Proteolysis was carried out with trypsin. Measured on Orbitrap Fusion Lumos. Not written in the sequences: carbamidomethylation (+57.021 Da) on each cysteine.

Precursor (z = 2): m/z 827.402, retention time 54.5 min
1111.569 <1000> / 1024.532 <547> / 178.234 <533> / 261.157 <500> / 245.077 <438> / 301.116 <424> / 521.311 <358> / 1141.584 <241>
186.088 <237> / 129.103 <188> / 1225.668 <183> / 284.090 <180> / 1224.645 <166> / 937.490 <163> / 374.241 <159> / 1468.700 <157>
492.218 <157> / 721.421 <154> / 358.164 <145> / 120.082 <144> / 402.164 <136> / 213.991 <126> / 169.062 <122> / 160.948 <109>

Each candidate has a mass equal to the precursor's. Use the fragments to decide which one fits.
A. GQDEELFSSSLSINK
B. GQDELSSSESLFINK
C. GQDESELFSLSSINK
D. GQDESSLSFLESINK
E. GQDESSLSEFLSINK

(B)

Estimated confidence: high
Fragment annotation:
imm(F)	120.08
y1-H2O	129.10
b2-NH3	169.06
b2	186.09
internal-DE	245.08
y2	261.16
b3-NH3	284.09
b3	301.12
internal-DEL	358.16
y3	374.24
y4	521.31
y6	721.42
y8	937.49
y9	1024.53
y10	1111.57
y11	1224.65
y13	1468.70